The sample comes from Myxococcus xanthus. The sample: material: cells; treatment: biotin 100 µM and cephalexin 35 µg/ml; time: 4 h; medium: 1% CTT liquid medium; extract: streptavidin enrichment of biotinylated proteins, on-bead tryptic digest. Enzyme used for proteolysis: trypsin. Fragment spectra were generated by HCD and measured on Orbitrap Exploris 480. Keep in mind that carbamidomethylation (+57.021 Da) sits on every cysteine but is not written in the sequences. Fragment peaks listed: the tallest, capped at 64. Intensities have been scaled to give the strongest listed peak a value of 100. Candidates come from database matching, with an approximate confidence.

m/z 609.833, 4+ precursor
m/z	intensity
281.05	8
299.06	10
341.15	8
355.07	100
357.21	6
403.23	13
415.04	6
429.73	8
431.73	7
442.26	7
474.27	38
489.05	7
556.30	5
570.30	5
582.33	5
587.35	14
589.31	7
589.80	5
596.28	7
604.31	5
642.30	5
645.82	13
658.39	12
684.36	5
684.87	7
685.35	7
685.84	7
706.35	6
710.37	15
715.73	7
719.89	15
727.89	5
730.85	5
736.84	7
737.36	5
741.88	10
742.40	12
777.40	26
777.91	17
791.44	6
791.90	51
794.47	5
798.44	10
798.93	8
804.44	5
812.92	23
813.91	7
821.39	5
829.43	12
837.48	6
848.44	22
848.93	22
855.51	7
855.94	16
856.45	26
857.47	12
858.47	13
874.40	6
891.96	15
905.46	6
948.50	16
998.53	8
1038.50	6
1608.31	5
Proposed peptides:
- ALGSLVLSAADANRVPAGDALAVER (99%)
Formula: C104H178N32O35; Bonds covered: 12 of 24; Source protein: Methylenetetrahydrofolate--tRNA-(uracil-5-)-methyltransferase TrmFO (trmFO, Q9S449); Location: 77-101; Observed mass: 2435.303 Da; Order not fixed by the main ion series: A1-L5, D11-A12, N13-V15, P16-D19, V23-R25
Peak annotations: 474.27 y4, 777.40 y15^2, 812.92 y16^2, 848.44 y17^2, 948.50 y19^2, 719.89 b15^2, 891.96 y18^2, 587.35 y5, 403.23 y3, 658.39 y6, 341.15 int. PAGD, 998.53 y10, 684.87 y13^2 M+1, 442.26 b5, 357.21 int. GSLV, 794.47 b9-18, 684.36 y13^2